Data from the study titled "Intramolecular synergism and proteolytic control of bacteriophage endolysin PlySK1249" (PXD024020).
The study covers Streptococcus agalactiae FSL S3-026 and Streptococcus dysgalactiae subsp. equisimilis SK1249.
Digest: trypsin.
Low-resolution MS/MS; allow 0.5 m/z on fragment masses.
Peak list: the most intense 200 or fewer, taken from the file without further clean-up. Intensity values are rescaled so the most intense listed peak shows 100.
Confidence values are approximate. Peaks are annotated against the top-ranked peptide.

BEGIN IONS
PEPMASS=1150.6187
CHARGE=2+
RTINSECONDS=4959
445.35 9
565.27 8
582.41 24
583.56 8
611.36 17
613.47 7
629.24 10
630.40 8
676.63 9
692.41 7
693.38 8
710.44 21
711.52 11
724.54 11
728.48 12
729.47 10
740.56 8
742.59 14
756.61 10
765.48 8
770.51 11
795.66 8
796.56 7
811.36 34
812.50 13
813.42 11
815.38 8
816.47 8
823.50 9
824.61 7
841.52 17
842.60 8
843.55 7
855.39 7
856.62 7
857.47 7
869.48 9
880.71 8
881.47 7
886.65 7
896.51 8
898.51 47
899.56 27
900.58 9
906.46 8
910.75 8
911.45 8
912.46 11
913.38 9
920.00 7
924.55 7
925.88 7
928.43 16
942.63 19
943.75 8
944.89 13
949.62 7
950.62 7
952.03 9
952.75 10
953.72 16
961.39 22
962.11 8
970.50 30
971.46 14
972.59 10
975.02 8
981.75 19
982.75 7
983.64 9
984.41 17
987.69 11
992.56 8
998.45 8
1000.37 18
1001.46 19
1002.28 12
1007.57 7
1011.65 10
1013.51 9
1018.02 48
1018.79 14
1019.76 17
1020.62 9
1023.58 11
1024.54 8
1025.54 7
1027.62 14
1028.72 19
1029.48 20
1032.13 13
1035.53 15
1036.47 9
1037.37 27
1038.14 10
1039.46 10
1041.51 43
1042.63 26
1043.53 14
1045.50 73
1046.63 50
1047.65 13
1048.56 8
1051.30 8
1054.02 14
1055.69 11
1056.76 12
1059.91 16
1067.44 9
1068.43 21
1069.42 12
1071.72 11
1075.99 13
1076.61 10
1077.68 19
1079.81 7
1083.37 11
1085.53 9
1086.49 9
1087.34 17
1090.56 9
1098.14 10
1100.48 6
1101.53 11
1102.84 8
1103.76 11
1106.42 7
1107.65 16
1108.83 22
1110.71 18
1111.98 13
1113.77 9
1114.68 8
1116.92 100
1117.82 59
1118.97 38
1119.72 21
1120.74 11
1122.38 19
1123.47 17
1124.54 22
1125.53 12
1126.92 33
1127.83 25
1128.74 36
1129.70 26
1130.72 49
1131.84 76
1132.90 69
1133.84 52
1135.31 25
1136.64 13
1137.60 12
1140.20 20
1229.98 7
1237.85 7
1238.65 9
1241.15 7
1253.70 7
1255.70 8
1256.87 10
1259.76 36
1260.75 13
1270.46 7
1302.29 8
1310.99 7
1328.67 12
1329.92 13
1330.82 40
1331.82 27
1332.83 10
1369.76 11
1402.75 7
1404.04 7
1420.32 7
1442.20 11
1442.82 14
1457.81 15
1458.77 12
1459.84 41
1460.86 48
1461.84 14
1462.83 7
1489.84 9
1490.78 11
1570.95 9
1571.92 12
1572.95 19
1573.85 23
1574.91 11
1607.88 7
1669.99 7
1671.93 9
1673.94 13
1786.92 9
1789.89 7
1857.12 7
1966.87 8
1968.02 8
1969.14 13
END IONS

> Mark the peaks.
445.35,y4
582.41,y5 +H
811.36,y7 +TQ
898.51,y8 +S
1045.50,y9 +F
1259.76,y11 +IT
1330.82,y12 +A
1459.84,y13 +E
1671.93,y15 +VI
1786.92,y16 +D
629.24,b6
728.48,b7 +V
841.52,b8 +I
970.50,b9 +E
1041.51,b10 +A
1255.70,b12 +IT
1402.75,b13 +F
1489.84,b14 +S
1969.14,b18
692.41,y6-H2O
693.38,y6-NH3
611.36,b6-H2O
823.50,b8-H2O
1023.58,b10-H2O
1136.64,b11-H2O
1237.85,b12-H2O
710.44,y6 or b7-H2O
1572.95,y14 or b15-H2O
583.56,y5 13C
812.50,y7 13C
842.60,b8 13C
899.56,y8 13C
971.46,b9 13C
1024.54,b10-H2O 13C
1042.63,b10 13C
1046.63,y9 13C
1260.75,y11 13C
1331.82,y12 13C

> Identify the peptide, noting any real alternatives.
VEALTDVIEAITFSTQHLANK
Match probability: 0.99

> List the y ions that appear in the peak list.
y4, y5, y7, y8, y9, y11, y12, y13, y15 and y16.

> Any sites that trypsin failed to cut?
Missed sites: 0.

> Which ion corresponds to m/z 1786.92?
At m/z 1786.92: y16, corresponding to the last 16 residues (DVIEAITFSTQHLANK), charge 1+.